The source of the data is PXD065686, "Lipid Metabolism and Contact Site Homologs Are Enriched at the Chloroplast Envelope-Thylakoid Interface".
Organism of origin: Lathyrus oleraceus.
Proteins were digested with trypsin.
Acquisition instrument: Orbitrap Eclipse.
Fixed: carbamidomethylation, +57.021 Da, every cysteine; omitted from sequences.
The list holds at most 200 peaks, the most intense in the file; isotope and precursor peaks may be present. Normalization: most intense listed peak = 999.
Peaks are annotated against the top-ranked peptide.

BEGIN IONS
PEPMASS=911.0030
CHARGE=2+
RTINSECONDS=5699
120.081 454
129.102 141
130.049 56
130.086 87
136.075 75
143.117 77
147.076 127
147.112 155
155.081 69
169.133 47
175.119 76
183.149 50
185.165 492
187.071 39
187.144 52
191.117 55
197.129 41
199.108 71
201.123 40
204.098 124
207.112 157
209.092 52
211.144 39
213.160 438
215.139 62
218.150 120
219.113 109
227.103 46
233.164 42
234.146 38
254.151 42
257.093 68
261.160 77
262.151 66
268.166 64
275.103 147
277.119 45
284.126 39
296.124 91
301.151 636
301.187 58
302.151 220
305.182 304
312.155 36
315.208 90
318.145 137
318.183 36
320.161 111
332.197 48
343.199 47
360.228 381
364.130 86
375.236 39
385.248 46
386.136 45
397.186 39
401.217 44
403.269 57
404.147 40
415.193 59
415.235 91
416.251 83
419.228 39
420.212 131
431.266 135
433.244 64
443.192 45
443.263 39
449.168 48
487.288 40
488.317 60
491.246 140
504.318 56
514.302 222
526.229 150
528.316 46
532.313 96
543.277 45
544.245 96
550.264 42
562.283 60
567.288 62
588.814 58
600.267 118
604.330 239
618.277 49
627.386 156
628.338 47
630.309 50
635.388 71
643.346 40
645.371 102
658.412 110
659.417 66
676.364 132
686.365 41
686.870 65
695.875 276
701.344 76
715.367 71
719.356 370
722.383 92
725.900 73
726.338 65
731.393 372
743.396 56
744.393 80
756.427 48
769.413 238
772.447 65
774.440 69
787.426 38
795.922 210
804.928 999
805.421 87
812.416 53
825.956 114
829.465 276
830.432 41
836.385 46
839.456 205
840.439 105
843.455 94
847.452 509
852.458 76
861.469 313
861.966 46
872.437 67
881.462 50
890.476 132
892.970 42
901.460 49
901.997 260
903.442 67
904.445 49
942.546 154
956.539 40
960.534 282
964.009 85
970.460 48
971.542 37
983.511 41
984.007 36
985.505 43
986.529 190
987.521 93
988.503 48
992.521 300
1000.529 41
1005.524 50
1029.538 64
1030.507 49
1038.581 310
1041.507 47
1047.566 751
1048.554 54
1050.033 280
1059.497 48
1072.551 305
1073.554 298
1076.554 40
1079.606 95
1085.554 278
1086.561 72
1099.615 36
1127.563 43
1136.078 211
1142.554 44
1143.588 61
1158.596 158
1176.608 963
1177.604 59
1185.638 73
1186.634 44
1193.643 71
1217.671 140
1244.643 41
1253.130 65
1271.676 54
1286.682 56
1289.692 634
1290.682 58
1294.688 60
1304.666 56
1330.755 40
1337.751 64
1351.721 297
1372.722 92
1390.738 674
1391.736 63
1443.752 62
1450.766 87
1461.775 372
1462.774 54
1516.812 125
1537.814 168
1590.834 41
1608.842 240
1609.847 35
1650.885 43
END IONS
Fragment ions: 147.11 = y1, 218.15 = y2, 305.18 = y3, 420.21 = y4, 491.25 = y5, 604.33 = y6, 719.36 = y7, 847.45 = y8, 960.53 = y9, 1047.57 = y10, 1176.61 = y11, 588.81 = y11++, 1289.69 = y12, 1390.74 = y13, 695.88 = y13++, 1461.78 = y14, 731.39 = y14++, 1608.84 = y15, 804.93 = y15++, 213.16 = b2, 360.23 = b3, 431.27 = b4, 532.31 = b5, 774.44 = b7, 861.47 = b8, 1217.67 = b11, 1330.76 = b12, 1516.81 = b14, 129.10 = y1-H2O, 130.09 = y1-NH3, 201.12 = y2-NH3, 701.34 = y7-H2O, 830.43 = y8-NH3, 1158.60 = y11-H2O, 1271.68 = y12-H2O, 1372.72 = y13-H2O, 686.87 = y13-H2O++, 722.38 = y14-H2O++, 1590.83 = y15-H2O, 795.92 = y15-H2O++, 852.46 = y16-H2O++, 514.30 = b5-H2O, 627.39 = b6-H2O, 756.43 = b7-H2O, 843.46 = b8-H2O, 956.54 = b9-H2O, 185.17 = a2, 403.27 = a4, 504.32 = a5, 902.00 = prec-H2O++, 187.07 = int AD, 187.14 = int TL-CO, 191.12 = int FA-CO, 197.13 = int TL-H2O, 215.14 = int TL, 219.11 = int FA, 233.16 = int LF-CO, 261.16 = int LF, 302.15 = int FAT-H2O, 320.16 = int FAT, 332.20 = int LFA, 433.24 = int LFAT, 120.08 = F immonium, 1177.60 = y11 isotope, 1391.74 = y13 isotope, 1462.77 = y14 isotope, 1609.85 = y15 isotope
Sequence: VLFATLESIKDLADSAK (99%)
Mods: none; Molecular formula: C82H137N19O27; Calculated monoisotopic mass: 1819.9931 Da; Precursor error: -0.9 ppm; Bond coverage: 15 of 16; Source protein: AT1G65230-like protein (KIW84_033412, A0A9D4XWK2); Residues: 262-278; Species: Pisum sativum